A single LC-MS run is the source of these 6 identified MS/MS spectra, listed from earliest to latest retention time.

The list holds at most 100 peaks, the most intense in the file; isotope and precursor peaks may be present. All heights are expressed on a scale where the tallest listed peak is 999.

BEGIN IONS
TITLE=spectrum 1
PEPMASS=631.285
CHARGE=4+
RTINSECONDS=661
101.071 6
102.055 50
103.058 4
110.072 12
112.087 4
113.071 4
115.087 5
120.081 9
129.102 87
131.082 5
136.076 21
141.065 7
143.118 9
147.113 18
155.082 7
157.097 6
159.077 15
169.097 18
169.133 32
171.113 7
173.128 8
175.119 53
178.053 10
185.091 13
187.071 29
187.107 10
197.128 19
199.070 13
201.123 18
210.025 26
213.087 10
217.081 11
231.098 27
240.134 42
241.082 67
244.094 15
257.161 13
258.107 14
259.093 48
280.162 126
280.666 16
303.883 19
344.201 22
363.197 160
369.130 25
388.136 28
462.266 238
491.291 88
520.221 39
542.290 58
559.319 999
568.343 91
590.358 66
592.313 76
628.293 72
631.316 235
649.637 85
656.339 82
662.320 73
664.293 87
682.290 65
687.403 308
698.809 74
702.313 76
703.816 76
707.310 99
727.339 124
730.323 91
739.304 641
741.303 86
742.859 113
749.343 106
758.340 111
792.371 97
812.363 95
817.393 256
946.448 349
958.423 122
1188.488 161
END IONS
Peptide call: KQGEGEEEAKEM(+15.99)DVEEEPVSTR, probability 90%
Calculated monoisotopic mass: 2521.1126 Da | Protein: Uncharacterized protein (PPAR00522_LOCUS16633, A0A7S0VCV2)
Fragment matches: 175.119: y(1) +R, 363.197: y(3) +ST, 462.266: y(4) +V, 559.319: y(5) +P, 280.162: y(5)++, 817.393: y(7) +EE, 946.448: y(8) +E, 257.161: b(2) +KQ, 758.340: b(7), 958.423: b(9) +EA, 739.304: b(13)++, 542.290: y(5)-NH3, 240.134: b(2)-NH3, 120.081: b(2)-H2O++, 741.303: b(7)-NH3, 159.077: internal-GE-CO, 169.097: internal-VS-H2O, 169.133: internal-PV-CO, 187.071: internal-GE, 187.107: internal-VS, 197.128: internal-PV, 231.098: internal-EE-CO, 241.082: internal-EE-H2O, 244.094: internal-GEG, 259.093: internal-EE, 388.136: internal-EEE, 101.071: immonium Q, 102.055: immonium E, 112.087: immonium R-NH3, 103.058: immonium E iso1, 280.666: y(5)++ iso1

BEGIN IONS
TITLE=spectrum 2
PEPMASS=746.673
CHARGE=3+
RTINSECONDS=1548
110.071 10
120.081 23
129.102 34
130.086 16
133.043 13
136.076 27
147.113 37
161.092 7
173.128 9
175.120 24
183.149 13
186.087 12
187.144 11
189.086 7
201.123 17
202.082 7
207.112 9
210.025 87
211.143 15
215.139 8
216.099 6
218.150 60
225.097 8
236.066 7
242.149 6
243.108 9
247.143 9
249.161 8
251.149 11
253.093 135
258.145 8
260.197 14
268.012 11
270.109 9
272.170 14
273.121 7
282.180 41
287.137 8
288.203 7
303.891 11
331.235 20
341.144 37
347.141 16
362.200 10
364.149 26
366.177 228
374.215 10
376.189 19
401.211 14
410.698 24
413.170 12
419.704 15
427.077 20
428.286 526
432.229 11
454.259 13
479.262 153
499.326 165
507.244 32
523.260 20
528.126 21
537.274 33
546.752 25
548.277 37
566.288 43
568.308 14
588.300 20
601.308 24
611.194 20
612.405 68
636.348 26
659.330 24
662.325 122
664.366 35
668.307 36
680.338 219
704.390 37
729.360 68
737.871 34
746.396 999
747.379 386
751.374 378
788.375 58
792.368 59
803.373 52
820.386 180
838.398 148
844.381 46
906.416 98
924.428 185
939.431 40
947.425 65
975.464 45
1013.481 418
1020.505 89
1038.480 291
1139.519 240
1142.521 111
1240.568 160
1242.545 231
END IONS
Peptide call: TSGSADVYLTTEPQEAFHER, probability 90%
Calculated monoisotopic mass: 2237.0237 Da
Fragment matches: 175.120: y(1) +R, 588.300: y(4) +FHE, 659.330: y(5) +A, 788.375: y(6) +E, 1013.481: y(8) +PQ, 507.244: y(8)++, 1142.521: y(9) +E, 729.360: y(12)++ +LTT, 189.086: b(2) +TS, 287.137: y(2)-NH3, 161.092: a(2), 110.071: immonium H, 120.081: immonium F, 136.076: immonium Y

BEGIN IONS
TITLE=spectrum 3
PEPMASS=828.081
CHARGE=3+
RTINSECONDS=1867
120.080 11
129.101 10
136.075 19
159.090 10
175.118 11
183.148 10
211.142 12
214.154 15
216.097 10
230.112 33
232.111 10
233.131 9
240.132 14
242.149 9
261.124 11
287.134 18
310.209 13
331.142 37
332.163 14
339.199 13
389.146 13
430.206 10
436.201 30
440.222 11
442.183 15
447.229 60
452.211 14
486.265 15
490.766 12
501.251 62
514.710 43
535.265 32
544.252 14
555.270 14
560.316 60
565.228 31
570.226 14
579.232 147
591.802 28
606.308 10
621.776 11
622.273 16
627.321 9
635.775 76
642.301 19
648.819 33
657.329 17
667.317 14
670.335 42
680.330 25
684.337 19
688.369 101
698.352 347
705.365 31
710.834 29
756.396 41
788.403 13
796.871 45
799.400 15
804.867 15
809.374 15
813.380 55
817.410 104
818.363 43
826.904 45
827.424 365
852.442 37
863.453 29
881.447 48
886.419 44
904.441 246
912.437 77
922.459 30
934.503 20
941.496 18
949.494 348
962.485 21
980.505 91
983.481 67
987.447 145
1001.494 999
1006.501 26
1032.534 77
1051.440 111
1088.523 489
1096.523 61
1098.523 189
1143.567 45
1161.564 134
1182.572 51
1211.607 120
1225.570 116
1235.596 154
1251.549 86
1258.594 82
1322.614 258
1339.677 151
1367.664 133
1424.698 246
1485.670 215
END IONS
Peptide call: QLGC(+57.02)TKPIVYSFSPSEQLSANR, probability 99%
Calculated monoisotopic mass: 2481.2322 Da | Protein: Uncharacterized protein (PPAR00522_LOCUS2276, A0A7S0ULA3)
Fragment matches: 175.118: y(1) +R, 447.229: y(4) +SAN, 560.316: y(5) +L, 688.369: y(6) +Q, 817.410: y(7) +E, 904.441: y(8) +S, 1001.494: y(9) +P, 501.251: y(9)++, 1088.523: y(10) +S, 1235.596: y(11) +F, 1322.614: y(12) +S, 242.149: b(2) +QL, 430.206: y(4)-NH3, 799.400: y(7)-H2O, 983.481: y(9)-H2O, 670.335: b(6)-H2O, 881.447: b(8)-NH3, 490.766: b(9)-NH3++, 214.154: a(2), 183.148: internal-PI-CO, 211.142: internal-PI, 310.209: internal-PIV, 331.142: internal-LGC(+57.02), 555.270: internal-PSEQL, 642.301: internal-PSEQLS, 120.080: immonium F, 136.075: immonium Y

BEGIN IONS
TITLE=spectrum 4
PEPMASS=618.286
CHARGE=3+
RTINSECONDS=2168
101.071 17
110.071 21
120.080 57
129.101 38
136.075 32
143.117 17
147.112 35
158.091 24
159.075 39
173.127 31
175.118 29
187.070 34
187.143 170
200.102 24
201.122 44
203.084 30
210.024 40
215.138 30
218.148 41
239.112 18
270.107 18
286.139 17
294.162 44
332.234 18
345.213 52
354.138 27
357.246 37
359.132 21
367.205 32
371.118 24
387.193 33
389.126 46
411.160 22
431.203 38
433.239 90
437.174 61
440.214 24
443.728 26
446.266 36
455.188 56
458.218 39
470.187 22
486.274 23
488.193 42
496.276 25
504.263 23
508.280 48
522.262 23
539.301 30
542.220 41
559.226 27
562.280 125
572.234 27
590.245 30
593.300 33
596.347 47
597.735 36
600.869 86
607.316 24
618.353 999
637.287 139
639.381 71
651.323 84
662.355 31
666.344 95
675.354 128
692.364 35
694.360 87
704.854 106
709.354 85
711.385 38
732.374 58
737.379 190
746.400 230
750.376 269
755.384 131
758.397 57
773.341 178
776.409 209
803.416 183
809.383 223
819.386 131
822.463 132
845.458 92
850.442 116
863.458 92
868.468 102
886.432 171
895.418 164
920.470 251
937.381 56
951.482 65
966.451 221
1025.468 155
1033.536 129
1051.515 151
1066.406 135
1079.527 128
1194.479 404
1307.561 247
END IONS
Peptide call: DASDVAQDFQTLESAQK, probability 90%
Calculated monoisotopic mass: 1851.8487 Da | Protein: Nop domain-containing protein (PPAR00522_LOCUS10683, A0A7S0YG14)
Fragment matches: 147.112: y(1) +K, 433.239: y(4) +SAQ, 562.280: y(5) +E, 675.354: y(6) +L, 776.409: y(7) +T, 1051.515: y(9) +FQ, 187.070: b(2) +DA, 389.126: b(4) +SD, 488.193: b(5) +V, 559.226: b(6) +A, 129.101: y(1)-H2O, 758.397: y(7)-H2O, 443.728: y(8)-H2O++, 1033.536: y(9)-H2O, 371.118: b(4)-H2O, 470.187: b(5)-H2O, 159.075: a(2), 101.071: immonium Q, 120.080: immonium F

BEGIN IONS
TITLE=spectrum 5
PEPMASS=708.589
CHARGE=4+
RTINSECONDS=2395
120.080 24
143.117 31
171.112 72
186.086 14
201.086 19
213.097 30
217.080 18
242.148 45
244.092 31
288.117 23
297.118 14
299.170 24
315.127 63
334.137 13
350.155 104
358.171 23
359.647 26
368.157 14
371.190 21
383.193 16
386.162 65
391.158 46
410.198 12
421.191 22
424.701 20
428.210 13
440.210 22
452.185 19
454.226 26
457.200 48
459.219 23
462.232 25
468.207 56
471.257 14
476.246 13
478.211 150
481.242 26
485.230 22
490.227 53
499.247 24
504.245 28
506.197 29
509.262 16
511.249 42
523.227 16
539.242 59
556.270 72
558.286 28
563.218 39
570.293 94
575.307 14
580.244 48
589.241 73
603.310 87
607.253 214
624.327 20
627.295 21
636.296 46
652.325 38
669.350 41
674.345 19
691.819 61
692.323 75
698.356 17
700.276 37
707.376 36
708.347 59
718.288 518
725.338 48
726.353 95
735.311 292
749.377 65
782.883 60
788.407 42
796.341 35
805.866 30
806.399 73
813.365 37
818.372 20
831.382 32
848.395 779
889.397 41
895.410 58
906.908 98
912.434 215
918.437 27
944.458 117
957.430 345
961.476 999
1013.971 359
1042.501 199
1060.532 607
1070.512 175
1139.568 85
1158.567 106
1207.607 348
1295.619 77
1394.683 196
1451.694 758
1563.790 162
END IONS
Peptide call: AAENLSHWVMEAESAALSEFQIQNR, probability 85%
Calculated monoisotopic mass: 2830.3344 Da | Protein: Uncharacterized protein (PPAR00522_LOCUS13255, A0A7S0YID0)
Fragment matches: 511.249: y(8)++, 603.310: y(10)++ +AL, 1563.790: y(14), 912.434: y(16)++ +ME, 386.162: b(4), 499.247: b(5) +L, 1013.971: b(19)++, 788.407: y(6)-NH3, 459.219: y(7)-NH3++, 368.157: b(4)-H2O, 481.242: b(5)-H2O, 358.171: a(4), 120.080: immonium F

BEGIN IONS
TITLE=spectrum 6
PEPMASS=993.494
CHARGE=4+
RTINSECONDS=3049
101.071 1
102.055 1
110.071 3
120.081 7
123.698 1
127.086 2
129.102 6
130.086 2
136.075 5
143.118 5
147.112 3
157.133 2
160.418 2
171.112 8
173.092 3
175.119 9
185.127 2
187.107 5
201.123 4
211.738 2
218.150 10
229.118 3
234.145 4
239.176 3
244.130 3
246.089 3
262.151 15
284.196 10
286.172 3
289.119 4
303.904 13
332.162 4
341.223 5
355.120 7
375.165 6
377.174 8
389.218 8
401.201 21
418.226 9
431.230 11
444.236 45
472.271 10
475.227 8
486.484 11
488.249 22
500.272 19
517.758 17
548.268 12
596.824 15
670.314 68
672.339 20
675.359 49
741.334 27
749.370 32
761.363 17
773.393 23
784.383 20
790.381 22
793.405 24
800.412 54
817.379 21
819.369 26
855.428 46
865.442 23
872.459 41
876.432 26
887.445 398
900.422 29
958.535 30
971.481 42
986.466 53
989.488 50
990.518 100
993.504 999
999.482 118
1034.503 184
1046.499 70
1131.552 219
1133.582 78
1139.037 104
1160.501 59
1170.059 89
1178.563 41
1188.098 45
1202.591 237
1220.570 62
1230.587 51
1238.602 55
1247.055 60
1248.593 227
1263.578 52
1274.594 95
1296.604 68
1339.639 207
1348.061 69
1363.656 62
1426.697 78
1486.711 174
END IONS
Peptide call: VAIM(+15.99)GVGGLGHLAIQFAHAM(+15.99)GC(+57.02)DVTAIDVFPDKEAEAK, probability 90%
Calculated monoisotopic mass: 3969.9427 Da | Protein: Enoyl reductase (ER) domain-containing protein (PPAR00522_LOCUS15430, A0A7S0VAU5)
Fragment matches: 147.112: y(1) +K, 218.150: y(2) +A, 418.226: y(4) +AE, 675.359: y(6) +KE, 790.381: y(7) +D, 887.445: y(8) +P, 1034.503: y(9) +F, 517.758: y(9)++, 1133.582: y(10) +V, 1248.593: y(11) +D, 171.112: b(2) +VA, 284.196: b(3) +I, 431.230: b(4) +M(+15.99), 488.249: b(5) +G, 596.824: b(13)++, 1170.059: b(23)++, 129.102: y(1)-H2O, 130.086: y(1)-NH3, 201.123: y(2)-NH3, 401.201: y(4)-NH3, 1230.587: y(11)-H2O, 672.339: y(12)-H2O++, 865.442: y(16)-H2O++, 990.518: b(11)-H2O, 1296.604: b(26)-H2O++, 143.118: a(2), 286.172: internal-TAI, 332.162: internal-AIM(+15.99), 389.218: internal-IQF, 101.071: immonium Q, 102.055: immonium E, 110.071: immonium H, 120.081: immonium F

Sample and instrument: Sample: Polytomella sp. SAG 198.80. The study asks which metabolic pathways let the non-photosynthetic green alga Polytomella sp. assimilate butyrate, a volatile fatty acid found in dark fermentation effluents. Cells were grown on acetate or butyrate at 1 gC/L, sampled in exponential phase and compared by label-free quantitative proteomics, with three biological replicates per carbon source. Experimental condition: strain: SAG 198.80; material: cells; medium: HAP medium with acetate (1 gC/L); time: exponential growth phase. Protein cleavage by trypsin. The mass spectrometer used for acquisition was Q Exactive HF.